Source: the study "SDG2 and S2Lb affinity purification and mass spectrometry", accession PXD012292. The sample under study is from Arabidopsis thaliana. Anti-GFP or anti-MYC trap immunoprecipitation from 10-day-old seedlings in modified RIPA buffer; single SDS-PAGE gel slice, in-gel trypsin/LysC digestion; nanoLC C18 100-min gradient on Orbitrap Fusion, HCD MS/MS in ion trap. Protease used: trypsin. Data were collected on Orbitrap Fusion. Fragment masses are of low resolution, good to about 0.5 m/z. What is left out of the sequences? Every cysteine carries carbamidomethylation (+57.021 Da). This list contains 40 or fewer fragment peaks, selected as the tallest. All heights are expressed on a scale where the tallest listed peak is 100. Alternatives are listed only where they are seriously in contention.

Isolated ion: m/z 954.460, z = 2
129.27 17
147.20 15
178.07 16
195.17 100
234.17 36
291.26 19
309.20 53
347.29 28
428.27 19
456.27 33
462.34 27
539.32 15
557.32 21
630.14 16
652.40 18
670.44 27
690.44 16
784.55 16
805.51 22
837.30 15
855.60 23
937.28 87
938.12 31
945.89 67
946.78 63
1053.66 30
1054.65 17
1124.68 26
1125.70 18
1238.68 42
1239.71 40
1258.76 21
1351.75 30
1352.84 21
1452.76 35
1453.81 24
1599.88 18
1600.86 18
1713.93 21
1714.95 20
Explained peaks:
- y1-H2O+, 129.27
- y1+, 147.20
- b2+, 195.17
- y2+, 234.17
- b3-H2O+, 291.26
- b3+, 309.20
- y3+, 347.29
- a4+, 428.27
- b4+, 456.27
- y4+, 462.34
- b5-H2O+, 539.32
- b5+, 557.32
- b6-H2O+, 652.40
- b6+, 670.44
- y6+, 690.44
- b7+, 784.55
- y7+, 805.51
- b8+, 855.60
- precursor-H2O++, 945.89
- y9+, 1053.66
- y9+ 13C, 1054.65
- y10+, 1124.68
- y10+ 13C, 1125.70
- y11+, 1238.68
- y11+ 13C, 1239.71
- y12+, 1351.75
- y12+ 13C, 1352.84
- y13+, 1452.76
- y13+ 13C, 1453.81
- y14+, 1599.88
- y14+ 13C, 1600.86
- y15+, 1713.93
- y15+ 13C, 1714.95
First choice: GHNFTLNATFDEVDLSK (secure)
Chemical formula: C84H126N22O29; Calculated monoisotopic mass: 1906.9061 Da; Share of listed intensity explained: 79%; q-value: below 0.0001; Neutral mass: 1906.905 Da